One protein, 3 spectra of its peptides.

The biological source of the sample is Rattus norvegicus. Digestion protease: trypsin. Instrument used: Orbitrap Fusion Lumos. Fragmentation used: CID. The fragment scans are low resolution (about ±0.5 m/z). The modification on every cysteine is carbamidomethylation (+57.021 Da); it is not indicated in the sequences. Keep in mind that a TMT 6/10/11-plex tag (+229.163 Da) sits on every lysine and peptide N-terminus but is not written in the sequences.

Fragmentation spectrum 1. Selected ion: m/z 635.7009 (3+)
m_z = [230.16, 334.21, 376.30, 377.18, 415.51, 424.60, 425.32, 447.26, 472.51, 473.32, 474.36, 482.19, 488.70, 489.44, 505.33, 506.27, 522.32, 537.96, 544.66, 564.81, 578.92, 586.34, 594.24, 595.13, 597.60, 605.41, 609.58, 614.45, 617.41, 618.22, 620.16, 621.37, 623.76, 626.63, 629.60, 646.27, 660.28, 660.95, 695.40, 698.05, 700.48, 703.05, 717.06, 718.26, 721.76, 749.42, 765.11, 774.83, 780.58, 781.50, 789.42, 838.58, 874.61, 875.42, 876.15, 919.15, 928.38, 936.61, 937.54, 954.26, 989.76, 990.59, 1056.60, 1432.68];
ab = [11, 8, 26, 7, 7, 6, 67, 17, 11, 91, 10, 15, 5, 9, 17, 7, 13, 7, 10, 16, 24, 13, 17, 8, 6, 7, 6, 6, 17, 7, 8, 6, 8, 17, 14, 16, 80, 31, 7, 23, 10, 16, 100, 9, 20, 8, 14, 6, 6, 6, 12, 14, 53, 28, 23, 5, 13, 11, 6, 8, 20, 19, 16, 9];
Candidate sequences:
1. FKDCFYIPK (firm)
Marked peaks:
- y1, 376.30
- b3^2+, 425.32
- y2, 473.32
- y2 isotope, 474.36
- b4^2+, 505.33
- b5^2+, 578.92
- y3 or y7^2+, 586.34
- b6^2+, 660.28
- b7^2+, 717.06
- y4, 749.42
- y8^2+, 765.11
- y6, 1056.60
- b7, 1432.68

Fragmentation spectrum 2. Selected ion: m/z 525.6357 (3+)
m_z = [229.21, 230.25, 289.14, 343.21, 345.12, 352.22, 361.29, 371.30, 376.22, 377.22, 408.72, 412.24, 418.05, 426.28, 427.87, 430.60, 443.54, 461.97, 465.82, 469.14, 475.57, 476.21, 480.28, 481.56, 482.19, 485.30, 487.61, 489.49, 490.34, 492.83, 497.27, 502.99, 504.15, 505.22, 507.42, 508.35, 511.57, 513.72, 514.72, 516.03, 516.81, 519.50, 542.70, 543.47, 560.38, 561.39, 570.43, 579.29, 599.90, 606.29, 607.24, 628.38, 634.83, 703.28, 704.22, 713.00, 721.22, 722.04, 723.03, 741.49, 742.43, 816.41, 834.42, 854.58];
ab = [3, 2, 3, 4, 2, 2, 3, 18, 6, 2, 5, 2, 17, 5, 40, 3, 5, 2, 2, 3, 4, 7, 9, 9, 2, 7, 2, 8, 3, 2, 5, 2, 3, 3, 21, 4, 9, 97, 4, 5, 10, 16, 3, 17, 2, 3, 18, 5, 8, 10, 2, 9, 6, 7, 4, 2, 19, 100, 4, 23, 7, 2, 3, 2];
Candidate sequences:
1. LLTAILDSTERN (firm)
Marked peaks:
- y2, 289.14
- b1, 343.21
- b5^2+, 371.30
- y3 or y7^2+, 418.05
- b6^2+, 427.87
- b7^2+, 485.30
- b9-18^2+, 570.43
- y5, 606.29
- y5 isotope, 607.24
- b4, 628.38
- y6, 721.22
- b11^2+, 722.04
- b5, 741.49
- b5 isotope, 742.43
- y7, 834.42
- b6, 854.58

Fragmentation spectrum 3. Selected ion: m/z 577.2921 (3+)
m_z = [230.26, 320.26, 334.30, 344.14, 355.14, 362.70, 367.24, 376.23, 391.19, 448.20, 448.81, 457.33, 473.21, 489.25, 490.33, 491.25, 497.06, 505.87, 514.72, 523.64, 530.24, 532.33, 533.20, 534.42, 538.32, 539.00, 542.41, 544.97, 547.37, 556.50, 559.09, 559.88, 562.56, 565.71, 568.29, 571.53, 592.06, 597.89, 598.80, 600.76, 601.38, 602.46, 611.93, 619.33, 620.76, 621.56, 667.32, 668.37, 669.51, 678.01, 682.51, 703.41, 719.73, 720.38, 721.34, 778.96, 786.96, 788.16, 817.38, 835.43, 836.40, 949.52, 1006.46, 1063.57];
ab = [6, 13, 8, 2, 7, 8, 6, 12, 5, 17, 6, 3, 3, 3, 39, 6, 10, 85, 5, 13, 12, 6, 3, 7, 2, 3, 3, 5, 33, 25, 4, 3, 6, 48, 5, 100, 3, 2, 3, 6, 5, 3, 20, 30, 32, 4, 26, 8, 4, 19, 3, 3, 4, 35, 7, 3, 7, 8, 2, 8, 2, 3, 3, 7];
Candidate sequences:
1. HYHGGNDTENK (firm)
Marked peaks:
- b3^2+, 334.30
- b4^2+, 362.70
- b1, 367.24
- y1, 376.23
- b5^2+, 391.19
- b6^2+, 448.20
- y2, 490.33
- y2 isotope, 491.25
- b7-18^2+ or b7-17^2+, 497.06
- b7^2+, 505.87
- y8-17^2+ or y8-18^2+, 523.64
- b2, 530.24
- y8^2+, 532.33
- b8-18^2+, 547.37
- b8^2+, 556.50
- prec-18^3+, 571.53
- y9^2+, 600.76
- b9-18^2+, 611.93
- y3, 619.33
- b9^2+, 620.76
- b3, 667.32
- b3 isotope, 668.37
- b10^2+, 678.01
- y4, 720.38
- y4 isotope, 721.34
- y5-18, 817.38
- y5, 835.43
- y5 isotope, 836.40
- y6, 949.52
- y7, 1006.46
- y8, 1063.57

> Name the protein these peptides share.
Kynureninase (Kynu, P70712).

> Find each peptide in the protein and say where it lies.
FKDCFYIPK (42-50), HYHGGNDTENK (374-384), LLTAILDSTERN (453-464).

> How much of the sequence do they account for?
The coverage comes to 32 of 464 residues, or 7%.